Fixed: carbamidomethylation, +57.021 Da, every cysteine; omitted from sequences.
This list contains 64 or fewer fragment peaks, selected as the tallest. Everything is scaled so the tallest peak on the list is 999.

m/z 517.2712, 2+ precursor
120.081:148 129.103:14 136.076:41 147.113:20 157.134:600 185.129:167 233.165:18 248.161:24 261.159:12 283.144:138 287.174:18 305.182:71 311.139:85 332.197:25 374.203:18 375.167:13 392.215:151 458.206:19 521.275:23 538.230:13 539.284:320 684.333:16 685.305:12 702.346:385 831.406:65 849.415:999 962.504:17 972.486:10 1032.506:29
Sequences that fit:
1. AIFYFSGTK 0.99
PTMs: none; Precursor mass error: -0.2 ppm; Explained intensity: 98%; Backbone bonds with an ion: 8 of 8; Observed mass: 1032.528 Da
Peak identities:
120.081 148 imm F
129.103 14 y1-H2O+
136.076 41 imm Y
147.113 20 y1+
157.134 600 a2+
185.129 167 b2+
233.165 18 int(IF-CO)
248.161 24 y2+
261.159 12 int(IF)
283.144 138 int(FY-CO)
287.174 18 y3-H2O+
305.182 71 y3+
311.139 85 int(FY)
332.197 25 b3+
374.203 18 y4-H2O+
375.167 13 none
392.215 151 y4+
458.206 19 int(FYF)
521.275 23 y5-H2O+
538.230 13 none
539.284 320 y5+
684.333 16 y6-H2O+
685.305 12 none
702.346 385 y6+
831.406 65 y7-H2O+
849.415 999 y7+
962.504 17 y8+
972.486 10 none
1032.506 29 none

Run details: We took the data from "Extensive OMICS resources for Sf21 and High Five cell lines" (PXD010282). Species listed for the study: Spodoptera frugiperda and Trichoplusia ni. Proteins were subjected to digestion with trypsin. These are deconvoluted peaks, so an ion of higher charge, the precursor included, can appear at its 1+ m/z.